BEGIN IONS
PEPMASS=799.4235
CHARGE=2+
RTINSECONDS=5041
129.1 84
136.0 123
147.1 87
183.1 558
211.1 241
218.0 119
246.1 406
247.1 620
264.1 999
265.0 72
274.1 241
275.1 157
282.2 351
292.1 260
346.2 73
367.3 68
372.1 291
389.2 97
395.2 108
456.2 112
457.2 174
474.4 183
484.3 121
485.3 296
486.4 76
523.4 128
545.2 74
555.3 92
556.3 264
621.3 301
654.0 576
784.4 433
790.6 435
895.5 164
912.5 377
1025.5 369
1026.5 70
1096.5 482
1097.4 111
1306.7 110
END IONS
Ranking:
#1 QYPIALQYFQQAK [secure]
Explained intensity: 73%
Bonds covered: 11 of 12
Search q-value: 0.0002
Ion assignments: [(129.1, "y1-H2O"), (136.0, "immonium Y"), (147.1, "y1"), (218.0, "y2"), (264.1, "a2"), (274.1, "b2-H2O"), (292.1, "b2"), (346.2, "y3"), (372.1, "b3-NH3"), (389.2, "b3"), (456.2, "y4-H2O"), (457.2, "y4-NH3 or y7++"), (474.4, "y4"), (484.3, "b4-H2O"), (485.3, "b4-NH3"), (486.4, "b4-NH3 iso1"), (545.2, "a5"), (555.3, "b5-H2O"), (556.3, "b5-NH3"), (621.3, "y5"), (654.0, "y11++"), (784.4, "y6"), (790.6, "p-H2O++"), (895.5, "y7-NH3"), (912.5, "y7"), (1025.5, "y8"), (1026.5, "y8 iso1"), (1096.5, "y9"), (1097.4, "y9 iso1"), (1306.7, "y11")]

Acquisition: The study covers Rhizobium sp. Leaf68 and Sphingomonas sp. Leaf257. Digest: trypsin. Instrument: Orbitrap Fusion; fragmentation: HCD. Fragment masses are of low resolution, good to about 0.5 m/z.